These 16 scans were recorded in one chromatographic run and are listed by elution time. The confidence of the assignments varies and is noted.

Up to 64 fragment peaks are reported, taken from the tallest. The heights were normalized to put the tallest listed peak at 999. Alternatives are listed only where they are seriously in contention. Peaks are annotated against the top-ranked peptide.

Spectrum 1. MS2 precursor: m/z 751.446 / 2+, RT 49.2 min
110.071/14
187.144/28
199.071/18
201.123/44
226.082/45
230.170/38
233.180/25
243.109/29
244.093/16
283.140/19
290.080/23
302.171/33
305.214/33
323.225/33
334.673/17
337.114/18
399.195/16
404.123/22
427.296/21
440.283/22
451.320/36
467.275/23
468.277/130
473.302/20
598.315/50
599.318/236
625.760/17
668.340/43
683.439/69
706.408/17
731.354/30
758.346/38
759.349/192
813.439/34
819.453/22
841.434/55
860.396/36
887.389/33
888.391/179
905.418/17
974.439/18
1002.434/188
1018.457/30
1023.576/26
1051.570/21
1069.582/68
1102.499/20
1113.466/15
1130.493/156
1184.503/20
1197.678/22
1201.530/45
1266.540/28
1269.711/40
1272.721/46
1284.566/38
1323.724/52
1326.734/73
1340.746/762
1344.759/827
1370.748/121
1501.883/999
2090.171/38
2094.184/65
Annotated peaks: no assignments
Candidate: unknown

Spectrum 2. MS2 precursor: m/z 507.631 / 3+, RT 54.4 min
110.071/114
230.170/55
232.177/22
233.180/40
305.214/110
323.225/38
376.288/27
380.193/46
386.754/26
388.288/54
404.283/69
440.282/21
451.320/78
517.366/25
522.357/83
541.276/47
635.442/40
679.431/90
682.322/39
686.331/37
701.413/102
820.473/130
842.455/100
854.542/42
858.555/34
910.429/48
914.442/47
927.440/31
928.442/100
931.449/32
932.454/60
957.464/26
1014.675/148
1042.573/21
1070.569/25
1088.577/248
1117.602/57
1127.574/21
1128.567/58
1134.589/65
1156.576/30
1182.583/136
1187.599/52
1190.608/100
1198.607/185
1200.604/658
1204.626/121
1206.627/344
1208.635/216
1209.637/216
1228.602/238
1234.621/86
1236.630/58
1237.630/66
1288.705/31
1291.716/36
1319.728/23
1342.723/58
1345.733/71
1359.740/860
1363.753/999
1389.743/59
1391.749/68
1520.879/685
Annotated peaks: 451.32 (y1), 701.41 (y3), 1117.60 (y7), 404.28 (b1), 517.37 (b2), 820.47 (b5), 1070.57 (b7), 376.29 (a1), 1042.57 (a7), 1520.88 (prec), 305.21 (whole tag)
Candidate: [TMTpro]-VLTSDVEK[TMTpro] and a sodium ion in place of a proton (+21.982 Da), position not fixed by the fragments - very weak

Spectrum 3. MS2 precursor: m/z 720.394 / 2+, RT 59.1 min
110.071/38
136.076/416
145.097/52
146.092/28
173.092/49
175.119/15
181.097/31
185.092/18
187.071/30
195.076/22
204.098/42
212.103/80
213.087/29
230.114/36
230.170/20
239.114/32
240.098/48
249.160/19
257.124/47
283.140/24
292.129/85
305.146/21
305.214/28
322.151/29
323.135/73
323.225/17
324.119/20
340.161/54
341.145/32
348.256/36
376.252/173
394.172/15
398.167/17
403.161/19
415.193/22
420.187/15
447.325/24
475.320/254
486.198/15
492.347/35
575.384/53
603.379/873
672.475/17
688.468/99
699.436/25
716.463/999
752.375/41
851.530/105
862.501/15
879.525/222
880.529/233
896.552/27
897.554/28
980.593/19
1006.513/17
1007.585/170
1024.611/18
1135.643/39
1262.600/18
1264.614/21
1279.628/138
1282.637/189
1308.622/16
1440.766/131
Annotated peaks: 204.10 (y2), 305.15 (y3), 376.25 (b1), 475.32 (b2), 603.38 (b3), 716.46 (b4), 879.53 (b5), 1007.59 (b6), 1135.64 (b7), 187.07 (y2-NH3), 415.19 (y4-H2O), 699.44 (b4-NH3), 862.50 (b5-NH3), 348.26 (a1), 447.33 (a2), 575.38 (a3), 688.47 (a4), 851.53 (a5), 145.10 (int TA-CO), 173.09 (int TA), 212.10 (int QT-H2O), 230.11 (int QT), 257.12 (int QQ), 292.13 (int YQ), 420.19 (int YQQ), 136.08 (imm Y), 305.21 (whole tag), 880.53 (b5 isotope)
Candidate: [TMTpro]-AVQLYQQTAN - very strong

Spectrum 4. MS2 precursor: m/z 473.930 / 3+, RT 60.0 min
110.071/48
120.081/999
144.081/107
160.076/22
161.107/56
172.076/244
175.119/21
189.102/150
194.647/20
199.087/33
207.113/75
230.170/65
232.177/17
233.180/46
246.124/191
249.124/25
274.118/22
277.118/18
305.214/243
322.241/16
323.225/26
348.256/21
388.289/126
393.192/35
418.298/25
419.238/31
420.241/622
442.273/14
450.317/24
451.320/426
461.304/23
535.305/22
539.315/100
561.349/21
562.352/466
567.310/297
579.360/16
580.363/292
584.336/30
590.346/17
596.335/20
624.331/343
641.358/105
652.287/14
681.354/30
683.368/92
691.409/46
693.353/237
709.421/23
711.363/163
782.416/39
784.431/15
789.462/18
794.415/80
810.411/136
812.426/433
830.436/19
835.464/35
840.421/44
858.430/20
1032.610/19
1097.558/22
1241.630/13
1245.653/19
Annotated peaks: 451.32 (y1), 562.35 (y2), 709.42 (y3), 420.24 (b1), 567.31 (b2), 624.33 (b3), 711.36 (b4), 858.43 (b5), 691.41 (y3-H2O), 835.46 (y5-H2O), 693.35 (b4-H2O), 840.42 (b5-H2O), 539.32 (a2), 596.34 (a3), 683.37 (a4), 830.44 (a5), 120.08 (imm F), 305.21 (whole tag)
Candidate: [TMTpro]-DFGSFE[Dehydrated]K[TMTpro] - strong

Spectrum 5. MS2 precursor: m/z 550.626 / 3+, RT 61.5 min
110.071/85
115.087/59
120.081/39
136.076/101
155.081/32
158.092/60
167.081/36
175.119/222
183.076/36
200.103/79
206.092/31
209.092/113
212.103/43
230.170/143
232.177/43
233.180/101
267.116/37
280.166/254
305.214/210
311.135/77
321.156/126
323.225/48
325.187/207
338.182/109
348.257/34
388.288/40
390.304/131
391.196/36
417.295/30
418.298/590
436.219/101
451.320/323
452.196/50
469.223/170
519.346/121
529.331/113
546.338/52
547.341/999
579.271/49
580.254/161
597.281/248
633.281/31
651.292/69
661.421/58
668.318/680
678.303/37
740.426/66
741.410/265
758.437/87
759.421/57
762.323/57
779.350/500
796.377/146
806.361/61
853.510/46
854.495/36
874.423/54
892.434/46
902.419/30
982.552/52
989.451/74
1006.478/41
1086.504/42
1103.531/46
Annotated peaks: 175.12 (y1), 338.18 (y2), 469.22 (y3), 597.28 (y4), 668.32 (y5), 779.35 (y6), 892.43 (y7), 1006.48 (y8), 1103.53 (y9), 418.30 (b1), 547.34 (b2), 758.44 (b4), 982.55 (b6), 158.09 (y1-NH3), 321.16 (y2-NH3), 452.20 (y3-NH3), 579.27 (y4-H2O), 580.25 (y4-NH3), 651.29 (y5-NH3), 762.32 (y6-NH3), 989.45 (y8-NH3), 1086.50 (y9-NH3), 529.33 (b2-H2O), 740.43 (b4-H2O), 741.41 (b4-NH3), 853.51 (b5-H2O), 854.50 (b5-NH3), 390.30 (a1), 519.35 (a2), 155.08 (int Q[Ammonia-loss]A-CO), 183.08 (int Q[Ammonia-loss]A), 200.10 (int AQ), 212.10 (int PN), 311.14 (int Q[Ammonia-loss]AQ), 325.19 (int PNL), 436.22 (int PNLQ[Ammonia-loss]), 136.08 (imm Y), 305.21 (whole tag)
Candidate: [TMTpro]-LEPNLQ[Ammonia-loss]AQMYR - weak / [TMTpro]-LEPN[Ammonia-loss]LQAQMYR - very weak
Positional isomers that this scan does not fully resolve.

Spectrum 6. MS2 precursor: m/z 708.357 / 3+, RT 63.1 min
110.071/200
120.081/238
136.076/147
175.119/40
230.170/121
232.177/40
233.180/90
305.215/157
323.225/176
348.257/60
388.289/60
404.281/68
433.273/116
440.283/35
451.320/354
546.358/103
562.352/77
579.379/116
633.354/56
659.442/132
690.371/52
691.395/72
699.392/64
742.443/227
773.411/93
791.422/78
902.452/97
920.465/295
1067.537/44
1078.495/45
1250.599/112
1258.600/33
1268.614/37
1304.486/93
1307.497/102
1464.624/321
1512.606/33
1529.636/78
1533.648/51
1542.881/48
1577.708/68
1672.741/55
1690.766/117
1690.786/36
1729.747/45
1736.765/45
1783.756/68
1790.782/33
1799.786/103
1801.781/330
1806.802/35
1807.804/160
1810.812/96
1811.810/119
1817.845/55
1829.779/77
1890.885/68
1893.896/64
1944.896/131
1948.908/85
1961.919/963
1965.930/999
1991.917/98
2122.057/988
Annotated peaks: 451.32 (y1), 1464.62 (y9), 1577.71 (y10), 1690.79 (y11), 433.27 (b1), 546.36 (b2), 659.44 (b3), 1672.74 (b11), 562.35 (y2-H2O), 305.22 (whole tag)
Candidate: [TMTpro]-QLLPC[Carbamidomethyl]EMAC[Carbamidomethyl]NEK[TMTpro], carrying a sodium ion in place of a proton (+21.982 Da) at an undetermined site - weak

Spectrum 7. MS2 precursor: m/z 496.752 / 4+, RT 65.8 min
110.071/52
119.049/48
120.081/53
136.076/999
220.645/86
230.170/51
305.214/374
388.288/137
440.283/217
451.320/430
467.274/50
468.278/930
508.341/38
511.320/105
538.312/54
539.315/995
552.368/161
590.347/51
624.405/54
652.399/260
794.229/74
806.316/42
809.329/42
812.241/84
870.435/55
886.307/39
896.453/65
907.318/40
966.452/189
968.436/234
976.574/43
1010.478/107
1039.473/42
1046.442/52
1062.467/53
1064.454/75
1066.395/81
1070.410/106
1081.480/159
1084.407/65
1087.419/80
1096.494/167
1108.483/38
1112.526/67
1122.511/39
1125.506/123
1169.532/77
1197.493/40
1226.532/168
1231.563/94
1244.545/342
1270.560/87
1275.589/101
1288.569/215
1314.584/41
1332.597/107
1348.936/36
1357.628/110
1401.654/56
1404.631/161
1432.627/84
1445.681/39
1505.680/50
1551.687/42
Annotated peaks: 451.32 (y1), 552.37 (y2), 1169.53 (y7), 1332.60 (y8), 1445.68 (y9), 468.28 (b1), 539.32 (b2), 652.40 (b3), 968.44 (b5), 1039.47 (b6), 1432.63 (b9), 1314.58 (y8-H2O), 1122.51 (b7-H2O), 440.28 (a1), 511.32 (a2), 624.41 (a3), 1404.63 (a9), 136.08 (imm Y), 305.21 (whole tag)
Candidate: [TMTpro]-YALYDATYETK[TMTpro] and a calcium ion in place of two protons (+37.947 Da), position not fixed by the fragments - strong

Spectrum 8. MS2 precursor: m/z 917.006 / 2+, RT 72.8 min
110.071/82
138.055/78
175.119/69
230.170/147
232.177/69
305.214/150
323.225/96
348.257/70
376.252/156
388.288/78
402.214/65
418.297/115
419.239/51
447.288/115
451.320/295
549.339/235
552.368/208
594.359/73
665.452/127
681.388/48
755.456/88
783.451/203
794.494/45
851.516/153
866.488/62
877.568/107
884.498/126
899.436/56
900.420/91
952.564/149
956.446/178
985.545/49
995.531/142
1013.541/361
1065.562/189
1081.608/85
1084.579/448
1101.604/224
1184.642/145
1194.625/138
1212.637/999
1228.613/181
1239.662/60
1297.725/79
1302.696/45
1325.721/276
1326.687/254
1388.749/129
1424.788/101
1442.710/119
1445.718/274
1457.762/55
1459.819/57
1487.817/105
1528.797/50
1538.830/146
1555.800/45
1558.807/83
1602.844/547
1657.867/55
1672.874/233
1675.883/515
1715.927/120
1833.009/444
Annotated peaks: 877.57 (y5), 1239.66 (y8), 1457.76 (y10), 376.25 (b1), 447.29 (b2), 594.36 (b3), 681.39 (b4), 956.45 (b6), 1388.75 (b7), 1487.82 (b8), 1602.84 (b9), 1715.93 (b10), 348.26 (a1), 1459.82 (a8), 1833.01 (prec), 305.21 (whole tag)
Candidate: [TMTpro]-AAFSC[Carbamidomethyl]DK[TMTpro]VDIV - very strong

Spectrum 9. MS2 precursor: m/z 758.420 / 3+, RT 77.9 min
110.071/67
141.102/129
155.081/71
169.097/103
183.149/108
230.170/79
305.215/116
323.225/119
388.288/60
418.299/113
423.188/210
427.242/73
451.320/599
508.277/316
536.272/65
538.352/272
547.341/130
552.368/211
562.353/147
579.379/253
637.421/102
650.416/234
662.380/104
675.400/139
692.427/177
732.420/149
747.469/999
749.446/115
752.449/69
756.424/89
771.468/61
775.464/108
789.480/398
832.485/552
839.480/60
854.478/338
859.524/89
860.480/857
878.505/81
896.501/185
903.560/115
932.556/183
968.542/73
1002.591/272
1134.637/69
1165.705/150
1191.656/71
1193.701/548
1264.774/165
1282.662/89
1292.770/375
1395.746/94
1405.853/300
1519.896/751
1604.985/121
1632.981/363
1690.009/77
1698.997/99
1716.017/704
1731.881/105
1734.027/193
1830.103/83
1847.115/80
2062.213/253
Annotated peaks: 451.32 (y1), 579.38 (y2), 650.42 (y3), 747.47 (y4), 878.51 (y5), 418.30 (b1), 547.34 (b2), 675.40 (b3), 732.42 (b4), 860.48 (b5), 1282.66 (b9), 1395.75 (b10), 562.35 (y2-NH3), 832.49 (a5), 423.19 (int PID[Dehydrated]D), 536.27 (int PID[Dehydrated]DL), 305.22 (whole tag)
Candidate: [TMTpro]-LEQGQPID[Dehydrated]DLMPAQK[TMTpro] - weak / [TMTpro]-LEQGQPIDD[Dehydrated]LMPAQK[TMTpro] - weak
Positional isomers that this scan does not fully resolve.

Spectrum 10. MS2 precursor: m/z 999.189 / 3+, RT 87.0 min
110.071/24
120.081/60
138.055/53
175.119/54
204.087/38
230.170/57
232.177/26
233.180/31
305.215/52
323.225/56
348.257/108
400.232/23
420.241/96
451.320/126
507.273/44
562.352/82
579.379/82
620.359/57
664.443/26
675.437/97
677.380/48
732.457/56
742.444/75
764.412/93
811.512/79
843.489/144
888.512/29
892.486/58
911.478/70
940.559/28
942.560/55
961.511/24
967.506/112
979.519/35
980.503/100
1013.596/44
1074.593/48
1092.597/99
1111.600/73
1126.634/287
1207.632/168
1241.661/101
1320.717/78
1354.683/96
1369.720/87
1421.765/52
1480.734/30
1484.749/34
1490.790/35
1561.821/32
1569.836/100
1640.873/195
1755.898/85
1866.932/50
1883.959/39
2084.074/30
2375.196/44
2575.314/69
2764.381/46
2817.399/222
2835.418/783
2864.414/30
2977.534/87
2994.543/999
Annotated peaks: 175.12 (y1), 664.44 (y3), 811.51 (y4), 940.56 (y5), 1126.63 (y6), 1241.66 (y7), 1369.72 (y8), 1569.84 (y10), 1640.87 (y11), 1755.90 (y12), 1883.96 (y13), 2084.07 (y15), 2375.20 (y18), 2575.31 (y20), 420.24 (b1), 507.27 (b2), 620.36 (b3), 677.38 (b4), 764.41 (b5), 911.48 (b6), 1111.60 (b8), 1354.68 (b10), 1866.93 (y13-NH3), 980.50 (b7-H2O), 2994.54 (prec), 120.08 (imm F), 305.22 (whole tag)
Candidate: [TMTpro]-DSLGSFSIQDASLQDWEFGK[TMTpro]R at M+1 - very strong

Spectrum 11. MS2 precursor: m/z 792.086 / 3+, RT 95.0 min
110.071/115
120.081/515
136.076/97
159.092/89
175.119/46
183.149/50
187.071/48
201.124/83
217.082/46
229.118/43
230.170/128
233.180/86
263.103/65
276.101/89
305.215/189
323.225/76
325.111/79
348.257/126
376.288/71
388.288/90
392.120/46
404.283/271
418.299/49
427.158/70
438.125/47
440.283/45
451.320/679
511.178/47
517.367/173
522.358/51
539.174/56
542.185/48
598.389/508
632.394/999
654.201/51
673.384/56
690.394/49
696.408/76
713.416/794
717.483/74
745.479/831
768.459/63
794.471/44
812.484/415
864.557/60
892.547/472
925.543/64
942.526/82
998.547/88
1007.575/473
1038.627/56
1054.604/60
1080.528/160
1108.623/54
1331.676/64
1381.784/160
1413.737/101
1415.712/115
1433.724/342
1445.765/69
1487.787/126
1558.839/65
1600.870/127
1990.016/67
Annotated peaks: 451.32 (y1), 598.39 (y2), 713.42 (y3), 812.48 (y4), 998.55 (y6), 404.28 (b1), 517.37 (b2), 632.39 (b3), 745.48 (b4), 892.55 (b5), 1007.58 (b6), 1108.62 (b7), 1433.72 (b11), 794.47 (y4-H2O), 1415.71 (b11-H2O), 376.29 (a1), 717.48 (a4), 864.56 (a5), 187.07 (int GE), 201.12 (int ID-CO), 217.08 (int DT), 229.12 (int ID), 263.10 (int FD), 120.08 (imm F), 305.22 (whole tag)
Candidate: [TMTpro]-VIDIFDTD[Dehydrated]GNGEVDFK[TMTpro] - moderate / [TMTpro]-VIDIFDT[Dehydrated]DGNGEVDFK[TMTpro] - very weak
Positional isomers that this scan does not fully resolve.

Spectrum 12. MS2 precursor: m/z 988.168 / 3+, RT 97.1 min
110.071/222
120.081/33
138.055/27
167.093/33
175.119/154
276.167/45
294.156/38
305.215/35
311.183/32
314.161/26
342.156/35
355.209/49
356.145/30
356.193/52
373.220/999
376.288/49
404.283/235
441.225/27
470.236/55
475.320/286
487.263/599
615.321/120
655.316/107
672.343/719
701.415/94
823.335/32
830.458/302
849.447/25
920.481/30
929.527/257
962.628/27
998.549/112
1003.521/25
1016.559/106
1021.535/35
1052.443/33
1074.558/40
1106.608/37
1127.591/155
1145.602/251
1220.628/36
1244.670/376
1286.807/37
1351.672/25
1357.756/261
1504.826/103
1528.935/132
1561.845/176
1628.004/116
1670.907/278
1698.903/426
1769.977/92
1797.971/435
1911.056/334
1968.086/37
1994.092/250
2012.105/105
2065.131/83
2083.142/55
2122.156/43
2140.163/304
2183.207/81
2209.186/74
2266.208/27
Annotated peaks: 175.12 (y1), 276.17 (y2), 373.22 (y3), 487.26 (y4), 615.32 (y5), 672.34 (y6), 823.34 (y7), 1052.44 (y10), 404.28 (b1), 475.32 (b2), 701.42 (b4), 830.46 (b5), 929.53 (b6), 1016.56 (b7), 1145.60 (b8), 1244.67 (b9), 1357.76 (b10), 1504.83 (b11), 1561.85 (b12), 1698.90 (b13), 1797.97 (b14), 1911.06 (b15), 2012.11 (b16), 2083.14 (b17), 2140.16 (b18), 355.21 (y3-H2O), 356.19 (y3-NH3), 470.24 (y4-NH3), 655.32 (y6-NH3), 998.55 (b7-H2O), 1127.59 (b8-H2O), 1994.09 (b16-H2O), 2065.13 (b17-H2O), 2122.16 (b18-H2O), 376.29 (a1), 1670.91 (a13), 1769.98 (a14), 294.16 (int GHV), 342.16 (int FGH), 356.15 (int PEE), 441.23 (int FGHV), 110.07 (imm H), 120.08 (imm F), 305.22 (whole tag)
Candidate: [TMTpro]-VAPEEVSEVIFGHVLTAGC[Trioxidation]GQNPTR - strong

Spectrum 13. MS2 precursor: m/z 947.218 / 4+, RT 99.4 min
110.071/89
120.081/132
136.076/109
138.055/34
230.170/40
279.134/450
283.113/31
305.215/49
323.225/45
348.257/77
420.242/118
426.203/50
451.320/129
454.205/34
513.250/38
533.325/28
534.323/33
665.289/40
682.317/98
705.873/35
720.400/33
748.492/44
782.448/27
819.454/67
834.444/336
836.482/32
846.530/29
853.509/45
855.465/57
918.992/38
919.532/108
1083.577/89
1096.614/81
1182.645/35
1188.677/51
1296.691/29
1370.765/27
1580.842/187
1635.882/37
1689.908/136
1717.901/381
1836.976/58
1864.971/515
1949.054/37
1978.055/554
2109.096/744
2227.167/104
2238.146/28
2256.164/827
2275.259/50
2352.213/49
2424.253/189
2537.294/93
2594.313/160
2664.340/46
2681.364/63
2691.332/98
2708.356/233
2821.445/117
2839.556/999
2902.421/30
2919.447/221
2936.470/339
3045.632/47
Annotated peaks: 279.13 (y2), 426.20 (y3), 1096.61 (b4), 1296.69 (b6), 705.87 (b7 2+), 1580.84 (b9), 1717.90 (b10), 1864.97 (b11), 1978.06 (b12), 2109.10 (b13), 2256.16 (b14), 2424.25 (b16), 2238.15 (b14-H2O), 2691.33 (b19-H2O), 2919.45 (b21-H2O), 1689.91 (a10), 1836.98 (a11), 454.21 (int PANGN), 110.07 (imm H), 120.08 (imm F), 136.08 (imm Y), 305.22 (whole tag)
Candidate: [TMTpro]-K[TMTpro]DEDAENLGHFIMFPANGNIDLM[Oxidation]YFPY - moderate

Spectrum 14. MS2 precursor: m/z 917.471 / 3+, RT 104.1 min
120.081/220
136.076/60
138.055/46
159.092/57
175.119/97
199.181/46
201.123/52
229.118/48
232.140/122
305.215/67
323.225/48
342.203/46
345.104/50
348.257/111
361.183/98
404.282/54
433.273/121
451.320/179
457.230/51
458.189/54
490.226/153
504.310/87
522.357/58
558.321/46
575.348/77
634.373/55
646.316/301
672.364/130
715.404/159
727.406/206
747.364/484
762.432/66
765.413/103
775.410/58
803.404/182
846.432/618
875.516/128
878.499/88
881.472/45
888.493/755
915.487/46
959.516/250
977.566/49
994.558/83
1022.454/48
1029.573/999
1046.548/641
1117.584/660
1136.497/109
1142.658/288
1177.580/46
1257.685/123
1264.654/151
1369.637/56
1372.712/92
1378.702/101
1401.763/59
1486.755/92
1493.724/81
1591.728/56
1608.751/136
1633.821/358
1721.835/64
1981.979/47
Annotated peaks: 175.12 (y1), 232.14 (y2), 361.18 (y3), 490.23 (y4), 646.32 (y6), 747.36 (y7), 846.43 (y8), 959.52 (y9), 1046.55 (y10), 1117.58 (y11), 1264.65 (y12), 1378.70 (y13), 1493.72 (y14), 1608.75 (y15), 1721.84 (y16), 433.27 (b1), 504.31 (b2), 575.35 (b3), 672.36 (b4), 803.40 (b5), 1029.57 (b7), 1142.66 (b8), 1257.69 (b9), 1372.71 (b10), 1486.76 (b11), 1633.82 (b12), 1591.73 (y15-NH3), 558.32 (b3-NH3), 775.41 (a5), 201.12 (int SI), 229.12 (int LD), 342.20 (int LLD), 345.10 (int DDN), 457.23 (int LLDD), 458.19 (int LDDN), 120.08 (imm F), 305.22 (whole tag)
Candidate: [TMTpro]-QAAD[Dehydrated]MILLDDNFASIVTGVEEGR - strong

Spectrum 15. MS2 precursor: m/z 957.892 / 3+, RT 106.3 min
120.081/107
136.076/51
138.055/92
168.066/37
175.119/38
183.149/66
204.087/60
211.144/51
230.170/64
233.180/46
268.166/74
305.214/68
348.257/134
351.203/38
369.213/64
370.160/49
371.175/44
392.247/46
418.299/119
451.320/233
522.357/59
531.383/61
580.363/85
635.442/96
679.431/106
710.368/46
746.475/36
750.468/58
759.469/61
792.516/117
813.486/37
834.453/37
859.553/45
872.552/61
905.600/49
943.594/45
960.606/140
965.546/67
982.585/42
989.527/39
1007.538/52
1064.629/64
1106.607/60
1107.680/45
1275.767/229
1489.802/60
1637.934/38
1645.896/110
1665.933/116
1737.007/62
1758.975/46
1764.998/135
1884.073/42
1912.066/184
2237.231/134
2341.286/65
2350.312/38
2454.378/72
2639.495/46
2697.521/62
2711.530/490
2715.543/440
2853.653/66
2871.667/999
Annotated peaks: no assignments
Candidate: no confident match

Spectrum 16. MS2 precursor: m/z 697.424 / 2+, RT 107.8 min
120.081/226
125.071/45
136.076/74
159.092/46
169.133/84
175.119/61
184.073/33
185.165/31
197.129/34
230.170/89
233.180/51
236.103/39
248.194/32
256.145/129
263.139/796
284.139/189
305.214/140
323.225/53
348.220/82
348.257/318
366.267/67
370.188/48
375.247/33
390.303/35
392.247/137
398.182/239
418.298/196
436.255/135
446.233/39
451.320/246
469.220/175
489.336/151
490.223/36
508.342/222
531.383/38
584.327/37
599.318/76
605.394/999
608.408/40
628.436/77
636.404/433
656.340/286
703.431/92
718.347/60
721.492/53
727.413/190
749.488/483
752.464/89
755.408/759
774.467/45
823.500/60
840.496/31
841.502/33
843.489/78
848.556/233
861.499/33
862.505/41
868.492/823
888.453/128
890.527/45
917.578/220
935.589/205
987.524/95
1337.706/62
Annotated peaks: 263.14 (y2), 418.30 (b1), 489.34 (b2), 636.40 (b3), 749.49 (b4), 848.56 (b5), 935.59 (b6), 917.58 (b6-H2O), 390.30 (a1), 608.41 (a3), 721.49 (a4), 120.08 (imm F), 305.21 (whole tag)
Candidate: [TMTpro]-LAFLVSPVPF - very strong

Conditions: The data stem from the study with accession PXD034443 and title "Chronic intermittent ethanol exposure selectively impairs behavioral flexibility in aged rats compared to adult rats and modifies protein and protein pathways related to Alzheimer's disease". Sample origin: Rattus norvegicus. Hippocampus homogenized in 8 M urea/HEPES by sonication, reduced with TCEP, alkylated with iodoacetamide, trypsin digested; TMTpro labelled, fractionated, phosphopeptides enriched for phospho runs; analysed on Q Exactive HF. Sample details: material: hippocampus; time: aged (70 weeks old at start); tmt mix: ethanol gavage and water gavage rats; fraction: 3. Proteins were proteolysed with trypsin. Tandem mass spectra were obtained on Q Exactive HF.